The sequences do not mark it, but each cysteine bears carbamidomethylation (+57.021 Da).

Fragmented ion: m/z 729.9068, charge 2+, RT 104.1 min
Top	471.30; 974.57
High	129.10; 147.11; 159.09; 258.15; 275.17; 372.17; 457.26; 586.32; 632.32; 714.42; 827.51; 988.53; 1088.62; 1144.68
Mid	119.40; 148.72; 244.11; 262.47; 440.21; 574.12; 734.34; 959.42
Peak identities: 471.30 y4; 974.57 y8; 372.17 b4; 988.53 b9; 159.09 imm W; 275.17 y2; 586.32 y5; 714.42 y6; 1144.68 y10; 147.11 y1; 258.15 y2-NH3; 827.51 y7; 129.10 y1-H2O; 632.32 b6; 244.11 internal-GW; 440.21 internal-DPVQ
Possible identities:
- AGWGIFIKDPVQK, probability 99%
Modified residues: none; Monoisotopic mass: 1457.8031 Da; Precursor mass error: -2.8 ppm; Explained intensity: 81%; Organism: Homo sapiens; Measured neutral mass: 1457.799 Da; Peptide ends: one end was not made by the enzyme

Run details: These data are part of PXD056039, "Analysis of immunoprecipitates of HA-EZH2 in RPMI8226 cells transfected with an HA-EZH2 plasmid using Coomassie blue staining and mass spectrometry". Derived from Homo sapiens. The sample: strain: RPMI8226; material: myeloma cell line immunoprecipitate; genotype: transfected with HA-EZH2 plasmid; treatment: anti-HA immunoprecipitation (bait HA-EZH2); extract: anti-HA immunoprecipitate, SDS-PAGE gel band, trypsin digest. Digestion of the proteins employed trypsin. The spectra come from LTQ Orbitrap, and fragmentation was by HCD.